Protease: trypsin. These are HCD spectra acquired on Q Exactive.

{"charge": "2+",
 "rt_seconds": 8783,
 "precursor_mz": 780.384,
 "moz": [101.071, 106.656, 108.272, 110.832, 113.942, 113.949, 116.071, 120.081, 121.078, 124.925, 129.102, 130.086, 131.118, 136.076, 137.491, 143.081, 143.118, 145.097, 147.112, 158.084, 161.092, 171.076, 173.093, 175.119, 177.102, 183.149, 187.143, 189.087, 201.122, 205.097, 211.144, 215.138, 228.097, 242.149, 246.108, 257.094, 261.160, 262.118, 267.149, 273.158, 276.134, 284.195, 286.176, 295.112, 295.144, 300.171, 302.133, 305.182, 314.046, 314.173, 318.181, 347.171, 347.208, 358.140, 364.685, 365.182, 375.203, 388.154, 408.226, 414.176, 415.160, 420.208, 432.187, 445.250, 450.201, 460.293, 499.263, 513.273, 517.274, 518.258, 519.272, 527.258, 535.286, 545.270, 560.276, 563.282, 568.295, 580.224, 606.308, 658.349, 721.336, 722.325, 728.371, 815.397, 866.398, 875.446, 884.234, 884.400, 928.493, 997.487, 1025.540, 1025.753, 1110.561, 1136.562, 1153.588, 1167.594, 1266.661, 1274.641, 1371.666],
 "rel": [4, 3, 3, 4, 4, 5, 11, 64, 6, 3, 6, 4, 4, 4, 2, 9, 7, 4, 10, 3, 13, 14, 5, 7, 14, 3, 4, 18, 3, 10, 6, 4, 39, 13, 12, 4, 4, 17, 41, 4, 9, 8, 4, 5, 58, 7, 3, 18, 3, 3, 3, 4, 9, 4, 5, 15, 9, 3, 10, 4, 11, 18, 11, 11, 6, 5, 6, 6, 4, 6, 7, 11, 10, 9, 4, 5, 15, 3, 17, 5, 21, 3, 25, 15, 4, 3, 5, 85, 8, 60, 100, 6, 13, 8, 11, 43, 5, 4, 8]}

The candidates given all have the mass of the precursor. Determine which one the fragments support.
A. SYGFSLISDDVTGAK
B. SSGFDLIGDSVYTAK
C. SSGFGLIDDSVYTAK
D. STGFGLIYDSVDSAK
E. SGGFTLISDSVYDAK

Candidate D. Matching the b and y ions to the spectrum gives 1 for A, 1 for B, 1 for C, 15 for D and 7 for E.

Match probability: 0.99
Matched peaks: 884.400 y8; 120.081 imm(F); 997.487 y9; 1167.594 y11; 228.097 b3-18; 721.336 y7; 189.087 b2; 420.208 y4; 305.182 y3; 606.308 y6; 262.118 int. GFG; 171.076 b2-18; 177.102 int. GF-28; 161.092 a2; 1110.561 y10; 246.108 b3; 432.187 b5-18; 535.286 a6; 205.097 int. GF; 147.112 y1; 545.270 b6-18; 375.203 int. GFGL; 1371.666 y13; 284.195 int. GLI; 519.272 y5; 450.201 b5; 129.102 y1-18; 563.282 b6; 658.349 b7-18; 136.076 imm(Y); 866.398 y8-18; 130.086 y1-17; 302.133 int. DSV; 318.181 int. FGL; 201.122 y2-17
Likely also present: FFIQPLSPADAAQR [z=2] - 175.119 y1; 295.144 b2; 408.226 b3; 445.250 y4; 560.276 y5; 728.371 y7; 815.397 y8; 1025.540 y10; 1153.588 y11